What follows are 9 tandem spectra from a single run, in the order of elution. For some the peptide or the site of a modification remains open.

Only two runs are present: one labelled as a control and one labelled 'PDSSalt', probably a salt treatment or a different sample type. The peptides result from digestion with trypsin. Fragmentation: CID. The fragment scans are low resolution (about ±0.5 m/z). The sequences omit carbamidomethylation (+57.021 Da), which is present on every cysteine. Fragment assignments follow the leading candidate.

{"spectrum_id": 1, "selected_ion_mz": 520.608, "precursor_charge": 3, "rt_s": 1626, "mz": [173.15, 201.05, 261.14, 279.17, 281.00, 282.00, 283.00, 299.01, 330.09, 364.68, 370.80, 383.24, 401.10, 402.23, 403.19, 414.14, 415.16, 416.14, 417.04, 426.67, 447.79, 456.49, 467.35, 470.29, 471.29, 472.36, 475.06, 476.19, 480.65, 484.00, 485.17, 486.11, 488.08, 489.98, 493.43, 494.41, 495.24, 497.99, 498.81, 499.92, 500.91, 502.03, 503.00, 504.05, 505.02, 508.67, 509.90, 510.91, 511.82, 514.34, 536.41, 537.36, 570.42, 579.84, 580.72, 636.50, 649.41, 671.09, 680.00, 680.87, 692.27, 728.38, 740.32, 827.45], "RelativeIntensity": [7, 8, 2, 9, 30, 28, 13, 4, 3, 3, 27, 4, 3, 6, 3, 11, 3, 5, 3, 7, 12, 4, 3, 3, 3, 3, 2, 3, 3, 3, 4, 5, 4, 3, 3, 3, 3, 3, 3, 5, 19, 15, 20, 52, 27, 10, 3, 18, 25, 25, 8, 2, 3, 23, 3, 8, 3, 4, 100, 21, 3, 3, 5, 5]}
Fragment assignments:
680.00: y14^2
514.34: precursor-18^3
500.91: y10^2
636.50: y13^2
536.41: y11^2
173.15: a2
402.23: y4
383.24: b4-18
401.10: b4
728.38: y7
472.36: y9^2
470.29: b5-18
Assignment: SLSLSAGSKPNDPSAK at M+1
Certainty: secure, 99%
Cleavages seen: 8 of 15

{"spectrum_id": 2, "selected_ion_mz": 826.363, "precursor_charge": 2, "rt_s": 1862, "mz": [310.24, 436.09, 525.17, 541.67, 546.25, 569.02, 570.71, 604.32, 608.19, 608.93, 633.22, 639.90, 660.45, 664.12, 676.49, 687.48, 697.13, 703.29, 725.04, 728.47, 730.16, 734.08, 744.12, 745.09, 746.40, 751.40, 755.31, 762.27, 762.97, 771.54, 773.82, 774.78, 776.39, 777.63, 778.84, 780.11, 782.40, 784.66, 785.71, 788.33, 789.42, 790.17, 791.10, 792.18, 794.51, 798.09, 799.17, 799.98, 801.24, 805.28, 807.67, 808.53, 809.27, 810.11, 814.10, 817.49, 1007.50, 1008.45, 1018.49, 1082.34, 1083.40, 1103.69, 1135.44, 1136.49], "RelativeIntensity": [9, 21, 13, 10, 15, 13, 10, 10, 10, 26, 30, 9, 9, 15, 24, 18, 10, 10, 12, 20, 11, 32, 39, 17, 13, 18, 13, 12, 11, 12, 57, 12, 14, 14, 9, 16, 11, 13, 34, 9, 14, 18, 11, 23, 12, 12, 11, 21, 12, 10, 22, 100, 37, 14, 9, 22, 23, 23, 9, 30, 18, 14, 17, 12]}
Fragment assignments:
734.08: y12^2
633.22: y5
676.49: y11^2
1007.50: y8
1135.44: y9
546.25: y4
1136.49: y9+i
1018.49: b9
Assignment: LADSEQMDQSHFSR at M+1
Certainty: favoured, 65%

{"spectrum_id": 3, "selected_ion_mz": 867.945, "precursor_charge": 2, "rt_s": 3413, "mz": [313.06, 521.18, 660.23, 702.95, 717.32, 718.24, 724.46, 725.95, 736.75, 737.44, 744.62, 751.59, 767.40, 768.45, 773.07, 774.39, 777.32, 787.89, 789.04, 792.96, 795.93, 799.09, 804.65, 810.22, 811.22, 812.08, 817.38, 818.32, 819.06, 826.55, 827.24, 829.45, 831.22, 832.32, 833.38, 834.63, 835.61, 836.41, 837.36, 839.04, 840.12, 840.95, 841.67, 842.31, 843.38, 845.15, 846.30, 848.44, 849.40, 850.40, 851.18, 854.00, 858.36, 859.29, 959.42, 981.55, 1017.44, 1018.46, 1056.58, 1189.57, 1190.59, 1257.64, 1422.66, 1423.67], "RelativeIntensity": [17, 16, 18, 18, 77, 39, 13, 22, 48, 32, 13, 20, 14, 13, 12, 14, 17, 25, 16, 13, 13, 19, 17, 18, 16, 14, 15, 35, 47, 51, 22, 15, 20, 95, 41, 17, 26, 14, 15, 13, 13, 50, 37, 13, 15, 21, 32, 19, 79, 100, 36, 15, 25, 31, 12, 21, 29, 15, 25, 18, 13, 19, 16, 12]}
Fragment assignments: none
Assignment: none found

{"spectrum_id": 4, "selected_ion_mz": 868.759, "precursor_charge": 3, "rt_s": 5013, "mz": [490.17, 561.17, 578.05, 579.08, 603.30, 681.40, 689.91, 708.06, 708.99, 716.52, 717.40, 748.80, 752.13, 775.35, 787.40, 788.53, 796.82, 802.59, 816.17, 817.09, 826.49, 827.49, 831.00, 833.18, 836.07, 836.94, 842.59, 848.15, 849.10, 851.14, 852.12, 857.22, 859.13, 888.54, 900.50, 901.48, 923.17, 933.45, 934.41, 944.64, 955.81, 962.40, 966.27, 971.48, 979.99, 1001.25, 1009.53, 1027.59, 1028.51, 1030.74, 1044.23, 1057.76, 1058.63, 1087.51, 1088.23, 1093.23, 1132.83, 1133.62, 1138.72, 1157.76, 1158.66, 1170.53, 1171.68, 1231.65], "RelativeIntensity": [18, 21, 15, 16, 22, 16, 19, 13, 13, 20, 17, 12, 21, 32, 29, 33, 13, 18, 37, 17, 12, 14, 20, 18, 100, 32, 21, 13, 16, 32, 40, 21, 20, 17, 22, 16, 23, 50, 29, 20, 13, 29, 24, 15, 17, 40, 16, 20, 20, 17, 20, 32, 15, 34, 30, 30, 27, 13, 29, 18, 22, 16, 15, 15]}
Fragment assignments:
836.07: y15^2
933.45: b8
1001.25: b18^2
1057.76: b19^2
1093.23: b20^2
962.40: y8
787.40: y14^2
934.41: b8+i
603.30: y5
716.52: y6
944.64: b17^2
490.17: y4
1009.53: y18^2
Assignment: LLACQPSYPPPAQAFDMLIADER at M+1
Certainty: probable, 90%
Cleavages seen: 8 of 22

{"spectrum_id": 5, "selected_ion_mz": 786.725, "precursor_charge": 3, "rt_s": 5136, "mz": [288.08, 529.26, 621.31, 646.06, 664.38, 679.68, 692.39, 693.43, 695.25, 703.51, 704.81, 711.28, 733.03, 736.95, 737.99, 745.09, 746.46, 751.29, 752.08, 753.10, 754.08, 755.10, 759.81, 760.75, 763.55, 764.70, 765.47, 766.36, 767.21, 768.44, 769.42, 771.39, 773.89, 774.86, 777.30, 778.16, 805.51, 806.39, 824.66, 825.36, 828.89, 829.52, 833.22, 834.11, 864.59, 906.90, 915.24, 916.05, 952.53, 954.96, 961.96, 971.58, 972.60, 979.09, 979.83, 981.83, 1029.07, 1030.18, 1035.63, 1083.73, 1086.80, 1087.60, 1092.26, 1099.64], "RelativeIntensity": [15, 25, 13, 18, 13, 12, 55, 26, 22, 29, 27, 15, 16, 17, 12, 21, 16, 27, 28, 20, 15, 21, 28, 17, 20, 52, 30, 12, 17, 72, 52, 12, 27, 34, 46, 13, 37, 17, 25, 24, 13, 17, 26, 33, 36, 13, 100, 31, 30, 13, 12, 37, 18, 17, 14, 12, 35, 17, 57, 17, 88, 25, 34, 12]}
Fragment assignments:
915.24: y14^2 or b15^2
1086.80: y17^2
1035.63: b17^2
692.39: y5
764.70: y11^2
777.30: b13^2
971.58: y15^2
805.51: y6
864.59: y13^2
1029.07: y16^2
1092.26: b18^2
952.53: y7
703.51: b12^2
693.43: y5+i
833.22: b14^2
529.26: y4 or b5
979.09: b16^2
806.39: y6+i
288.08: y2
828.89: y12^2
1099.64: y8
Assignment: ANDDLTAEHYQFFLYQLLR at M+1
Certainty: secure, 99%
Cleavages seen: 13 of 18

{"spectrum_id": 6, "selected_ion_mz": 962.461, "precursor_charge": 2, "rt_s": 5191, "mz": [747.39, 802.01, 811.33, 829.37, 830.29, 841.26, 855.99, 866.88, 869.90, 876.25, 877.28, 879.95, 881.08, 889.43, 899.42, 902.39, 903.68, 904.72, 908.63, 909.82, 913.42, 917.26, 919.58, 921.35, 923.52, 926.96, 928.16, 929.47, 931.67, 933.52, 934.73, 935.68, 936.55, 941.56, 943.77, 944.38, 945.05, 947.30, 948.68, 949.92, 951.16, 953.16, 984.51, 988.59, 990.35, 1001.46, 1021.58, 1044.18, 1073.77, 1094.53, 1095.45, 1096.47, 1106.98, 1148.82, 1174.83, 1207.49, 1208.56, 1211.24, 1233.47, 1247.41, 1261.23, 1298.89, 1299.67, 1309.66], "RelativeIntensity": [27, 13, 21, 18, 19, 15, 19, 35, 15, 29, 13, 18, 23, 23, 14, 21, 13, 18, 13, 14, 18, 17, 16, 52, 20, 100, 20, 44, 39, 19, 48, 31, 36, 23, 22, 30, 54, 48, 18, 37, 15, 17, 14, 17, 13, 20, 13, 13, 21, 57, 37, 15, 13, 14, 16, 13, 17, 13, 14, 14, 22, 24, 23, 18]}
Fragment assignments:
1094.53: y9
947.30: y8
1095.45: y9+i
876.25: y7
747.39: y6
811.33: b8-18
855.99: y15^2
829.37: b8
953.16: precursor-18^2
877.28: y7+i
1207.49: y10
Assignment: VLDGDDTIFAEMAQELR at M+1
Certainty: favoured, 70%

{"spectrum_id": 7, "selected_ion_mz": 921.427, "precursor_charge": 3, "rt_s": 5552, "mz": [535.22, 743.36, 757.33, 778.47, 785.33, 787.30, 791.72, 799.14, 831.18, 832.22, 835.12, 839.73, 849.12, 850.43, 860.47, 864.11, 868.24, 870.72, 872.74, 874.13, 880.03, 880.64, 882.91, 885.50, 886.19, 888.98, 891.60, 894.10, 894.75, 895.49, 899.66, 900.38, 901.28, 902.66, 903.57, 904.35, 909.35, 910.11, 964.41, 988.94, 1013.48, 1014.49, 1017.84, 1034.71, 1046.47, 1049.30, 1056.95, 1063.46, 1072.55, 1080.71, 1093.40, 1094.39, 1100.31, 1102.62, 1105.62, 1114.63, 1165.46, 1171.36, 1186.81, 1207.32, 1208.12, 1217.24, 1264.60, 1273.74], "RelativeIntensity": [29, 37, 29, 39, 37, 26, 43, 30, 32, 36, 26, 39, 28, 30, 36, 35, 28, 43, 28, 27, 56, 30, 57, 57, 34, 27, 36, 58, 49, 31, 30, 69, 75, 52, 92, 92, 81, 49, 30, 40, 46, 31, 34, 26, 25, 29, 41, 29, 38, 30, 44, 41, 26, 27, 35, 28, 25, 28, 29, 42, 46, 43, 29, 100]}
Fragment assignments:
900.38: b8
1013.48: b9
1093.40: y10
1207.32: b23^2
743.36: b14^2
964.41: y9
899.66: b17^2
535.22: y5
1264.60: b24^2
849.12: y8
1171.36: b11 or b22^2
835.12: b16^2
1100.31: b10
787.30: b7
Assignment: DEQSQAQILSAALEIAEDDAQDADSK at M+1
Certainty: probable, 90%
Cleavages seen: 11 of 25

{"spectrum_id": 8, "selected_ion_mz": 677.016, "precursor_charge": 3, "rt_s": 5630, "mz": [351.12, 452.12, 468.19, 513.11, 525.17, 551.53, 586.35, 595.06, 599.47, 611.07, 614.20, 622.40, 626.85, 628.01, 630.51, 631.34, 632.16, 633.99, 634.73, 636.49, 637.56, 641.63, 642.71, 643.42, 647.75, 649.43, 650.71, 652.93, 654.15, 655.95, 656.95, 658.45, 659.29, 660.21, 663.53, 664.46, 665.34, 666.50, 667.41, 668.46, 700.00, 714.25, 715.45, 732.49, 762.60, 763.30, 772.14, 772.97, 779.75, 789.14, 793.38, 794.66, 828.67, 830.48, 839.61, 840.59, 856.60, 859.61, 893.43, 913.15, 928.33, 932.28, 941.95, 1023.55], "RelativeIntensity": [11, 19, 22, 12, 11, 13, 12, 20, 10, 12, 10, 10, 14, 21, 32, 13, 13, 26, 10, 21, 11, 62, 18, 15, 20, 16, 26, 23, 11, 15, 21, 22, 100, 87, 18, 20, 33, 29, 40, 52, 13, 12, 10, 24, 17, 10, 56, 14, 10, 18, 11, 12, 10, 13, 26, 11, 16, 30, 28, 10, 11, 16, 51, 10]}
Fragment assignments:
772.14: y14^2
941.95: b17^2
893.43: y16^2
839.61: b15^2
633.99: y12^2
732.49: b13^2
468.19: b4-18
452.12: y4
789.14: b14^2
351.12: y3
793.38: y7
599.47: b5
1023.55: y9
Assignment: EIGWIYGSVTEDILTGFK at M+1
Certainty: probable, 90%
Cleavages seen: 10 of 17

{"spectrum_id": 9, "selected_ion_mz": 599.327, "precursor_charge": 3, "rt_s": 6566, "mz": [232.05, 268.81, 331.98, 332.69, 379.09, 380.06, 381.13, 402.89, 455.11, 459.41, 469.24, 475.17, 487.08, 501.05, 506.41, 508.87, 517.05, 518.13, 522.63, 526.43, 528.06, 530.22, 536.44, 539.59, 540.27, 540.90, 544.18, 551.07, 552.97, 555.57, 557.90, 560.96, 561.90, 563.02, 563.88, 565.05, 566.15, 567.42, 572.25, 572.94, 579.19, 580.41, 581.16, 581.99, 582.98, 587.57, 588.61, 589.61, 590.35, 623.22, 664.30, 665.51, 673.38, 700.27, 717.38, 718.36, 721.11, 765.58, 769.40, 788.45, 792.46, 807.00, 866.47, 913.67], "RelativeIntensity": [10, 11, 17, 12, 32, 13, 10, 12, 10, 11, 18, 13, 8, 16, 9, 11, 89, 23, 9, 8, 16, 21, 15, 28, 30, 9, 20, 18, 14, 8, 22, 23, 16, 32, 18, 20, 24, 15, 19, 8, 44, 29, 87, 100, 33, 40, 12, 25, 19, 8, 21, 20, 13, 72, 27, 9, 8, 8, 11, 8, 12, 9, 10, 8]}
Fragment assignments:
517.05: b9^2
379.09: y3
717.38: b6
566.15: b10^2
664.30: y6
551.07: y5
673.38: b12^2
232.05: y2
718.36: b6+i
788.45: b7
Assignment: YDVLLIADEVITAFGR at M+1
Certainty: favoured, 65%